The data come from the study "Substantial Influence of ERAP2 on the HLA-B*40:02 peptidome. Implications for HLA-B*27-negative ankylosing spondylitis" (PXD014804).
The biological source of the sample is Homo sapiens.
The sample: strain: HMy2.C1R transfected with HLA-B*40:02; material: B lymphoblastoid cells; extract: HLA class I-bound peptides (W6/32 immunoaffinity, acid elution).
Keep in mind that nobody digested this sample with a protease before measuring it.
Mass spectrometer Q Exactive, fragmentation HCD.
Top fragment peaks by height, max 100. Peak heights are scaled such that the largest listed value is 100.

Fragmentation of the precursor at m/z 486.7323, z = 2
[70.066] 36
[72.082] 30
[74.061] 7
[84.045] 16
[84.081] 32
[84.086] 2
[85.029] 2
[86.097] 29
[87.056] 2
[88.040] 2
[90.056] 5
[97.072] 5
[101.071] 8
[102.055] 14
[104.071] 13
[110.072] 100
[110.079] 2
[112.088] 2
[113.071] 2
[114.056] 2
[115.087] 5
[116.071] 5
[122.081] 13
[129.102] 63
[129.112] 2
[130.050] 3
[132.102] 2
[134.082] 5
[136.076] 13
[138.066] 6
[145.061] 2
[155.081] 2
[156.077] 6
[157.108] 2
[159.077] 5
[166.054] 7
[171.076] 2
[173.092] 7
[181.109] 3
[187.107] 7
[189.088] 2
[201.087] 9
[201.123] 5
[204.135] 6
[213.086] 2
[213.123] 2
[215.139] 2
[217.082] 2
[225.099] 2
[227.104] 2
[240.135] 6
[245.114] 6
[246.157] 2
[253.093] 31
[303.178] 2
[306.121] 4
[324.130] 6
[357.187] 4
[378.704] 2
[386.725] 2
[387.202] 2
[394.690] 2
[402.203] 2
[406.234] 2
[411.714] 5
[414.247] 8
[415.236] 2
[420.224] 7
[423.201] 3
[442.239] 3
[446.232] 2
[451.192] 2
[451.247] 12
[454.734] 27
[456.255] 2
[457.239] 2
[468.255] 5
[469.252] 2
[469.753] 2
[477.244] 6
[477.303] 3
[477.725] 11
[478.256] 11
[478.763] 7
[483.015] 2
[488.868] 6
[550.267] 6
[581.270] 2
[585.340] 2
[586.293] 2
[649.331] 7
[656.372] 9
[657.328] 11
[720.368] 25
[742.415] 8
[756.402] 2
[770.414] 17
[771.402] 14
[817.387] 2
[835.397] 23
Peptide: HDAVVREM(ox) (prob. 99%)
PTMs: oxidation on M8; Theoretical neutral mass: 971.4495 Da; Error: +0.6 ppm; Matched intensity: 42%; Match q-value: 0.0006; Precursor neutral mass: 971.450 Da; Residues whose order the peaks leave open: R6-E7
Interpreted peaks:
mz,ion
72.082,immonium V
84.045,immonium E-H2O
88.040,immonium D
102.055,immonium E
110.072,immonium H
112.088,immonium R-NH3
129.112,immonium R
166.054,y1
225.099,a2
253.093,b2
306.121,b3-H2O
324.130,b3
387.202,y3-CH4SO
423.201,b4
451.192,y3
454.734,precursor-CH4SO^2+
477.725,precursor-H2O^2+
550.267,y4
585.340,y5-CH4SO
649.331,y5
656.372,y6-CH4SO
720.368,y6
771.402,y7-CH4SO
817.387,y7-H2O
835.397,y7